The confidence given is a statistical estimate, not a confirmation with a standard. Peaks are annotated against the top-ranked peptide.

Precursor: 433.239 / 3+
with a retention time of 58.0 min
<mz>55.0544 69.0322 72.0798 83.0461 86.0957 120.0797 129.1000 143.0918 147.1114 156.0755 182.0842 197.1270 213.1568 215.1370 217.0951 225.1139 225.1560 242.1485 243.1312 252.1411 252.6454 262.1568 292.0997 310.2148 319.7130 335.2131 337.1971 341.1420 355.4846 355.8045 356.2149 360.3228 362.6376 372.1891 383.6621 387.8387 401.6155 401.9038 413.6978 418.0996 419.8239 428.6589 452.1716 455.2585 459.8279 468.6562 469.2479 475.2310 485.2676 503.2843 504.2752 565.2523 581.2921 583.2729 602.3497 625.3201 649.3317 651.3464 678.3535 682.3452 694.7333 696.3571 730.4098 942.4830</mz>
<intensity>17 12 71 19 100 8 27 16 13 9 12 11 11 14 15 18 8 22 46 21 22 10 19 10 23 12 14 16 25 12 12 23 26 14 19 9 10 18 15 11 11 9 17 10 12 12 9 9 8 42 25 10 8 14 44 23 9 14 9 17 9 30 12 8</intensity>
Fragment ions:
y1: 147.1114
y4: 503.2843
y4^2: 252.1411
y5: 602.3497
y6^2: 337.1971
y7: 730.4098
y9: 942.4830
b2: 243.1312
b3: 356.2149
b6: 625.3201
b7: 696.3571
y3-H2O: 372.1891
y4-H2O: 485.2676
b7-H2O: 678.3535
a2: 215.1370
int(PDGA): 341.1420
V immonium: 72.0798
L/I immonium: 86.0957
Suggested sequence: LEIPDGAVLENK (confidence 99%)
Mods: none | Molecular formula: C57H96N14O20 | Monoisotopic mass: 1296.6925 Da | Cleavages seen: 7 of 11 | Measured neutral mass: 1296.695 Da | Stretches of unproven order: L1-E2, P4-D5, L9-N11

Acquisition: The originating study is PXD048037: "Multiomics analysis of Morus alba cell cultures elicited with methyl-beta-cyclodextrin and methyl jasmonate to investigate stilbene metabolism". Organism(s): Morus alba. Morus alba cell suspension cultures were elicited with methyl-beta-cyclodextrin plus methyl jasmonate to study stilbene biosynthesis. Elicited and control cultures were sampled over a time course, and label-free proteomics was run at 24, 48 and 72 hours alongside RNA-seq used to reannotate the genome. Sample details: material: suspension culture cells; extract: total protein, phenol extraction, tryptic digest; time: 48 h. The protein sample was treated with trypsin for digestion. Setup: 6550 iFunnel Q-TOF LC/MS, CID.